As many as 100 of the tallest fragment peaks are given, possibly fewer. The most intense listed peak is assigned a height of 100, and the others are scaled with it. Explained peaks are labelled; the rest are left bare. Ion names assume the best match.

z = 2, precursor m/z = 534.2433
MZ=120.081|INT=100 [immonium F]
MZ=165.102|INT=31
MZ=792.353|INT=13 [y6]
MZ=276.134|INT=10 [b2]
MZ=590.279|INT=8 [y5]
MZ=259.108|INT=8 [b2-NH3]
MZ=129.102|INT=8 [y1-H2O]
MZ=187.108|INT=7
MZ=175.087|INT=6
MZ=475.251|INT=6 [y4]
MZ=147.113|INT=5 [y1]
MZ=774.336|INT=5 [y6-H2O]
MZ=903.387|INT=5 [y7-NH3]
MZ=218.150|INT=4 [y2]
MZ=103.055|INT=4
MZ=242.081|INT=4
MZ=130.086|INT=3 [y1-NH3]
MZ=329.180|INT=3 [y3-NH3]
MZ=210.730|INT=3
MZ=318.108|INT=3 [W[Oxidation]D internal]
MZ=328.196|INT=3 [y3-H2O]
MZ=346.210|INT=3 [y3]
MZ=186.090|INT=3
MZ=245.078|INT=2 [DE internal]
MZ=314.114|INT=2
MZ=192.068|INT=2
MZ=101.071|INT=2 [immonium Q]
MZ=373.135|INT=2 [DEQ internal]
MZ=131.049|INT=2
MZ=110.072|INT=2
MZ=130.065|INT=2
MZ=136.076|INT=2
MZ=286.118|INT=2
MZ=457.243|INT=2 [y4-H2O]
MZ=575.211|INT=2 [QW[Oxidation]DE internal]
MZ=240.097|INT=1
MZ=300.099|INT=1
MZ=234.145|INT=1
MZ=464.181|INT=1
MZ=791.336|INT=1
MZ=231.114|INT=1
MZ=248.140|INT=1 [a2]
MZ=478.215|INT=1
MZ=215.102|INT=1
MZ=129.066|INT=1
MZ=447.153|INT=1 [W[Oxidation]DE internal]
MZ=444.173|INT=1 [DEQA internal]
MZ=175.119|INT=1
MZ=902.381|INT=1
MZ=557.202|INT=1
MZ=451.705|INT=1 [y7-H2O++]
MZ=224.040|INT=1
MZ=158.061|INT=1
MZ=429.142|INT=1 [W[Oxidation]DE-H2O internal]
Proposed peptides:
- FQW[Oxidation]DEQAK | 0.90
PTMs: oxidation on W3
Formula: C48H66N12O16
Monoisotopic mass: 1066.4720 Da
Bonds covered: 6 of 7
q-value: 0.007
Source protein: Aerobic glycerol-3-phosphate dehydrogenase (glpD, P18158)
Organism: Bacillus subtilis

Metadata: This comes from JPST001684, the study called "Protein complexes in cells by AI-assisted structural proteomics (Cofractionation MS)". The analysed material came from Bacillus subtilis subsp. subtilis str. 168. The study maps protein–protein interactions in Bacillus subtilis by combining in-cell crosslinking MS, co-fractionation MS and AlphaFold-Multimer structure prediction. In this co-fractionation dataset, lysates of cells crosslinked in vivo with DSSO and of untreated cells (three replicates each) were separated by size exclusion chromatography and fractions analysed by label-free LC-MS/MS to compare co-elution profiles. The sample: strain: 168. Digestion protease: trypsin. Note that the instrument was Q Exactive.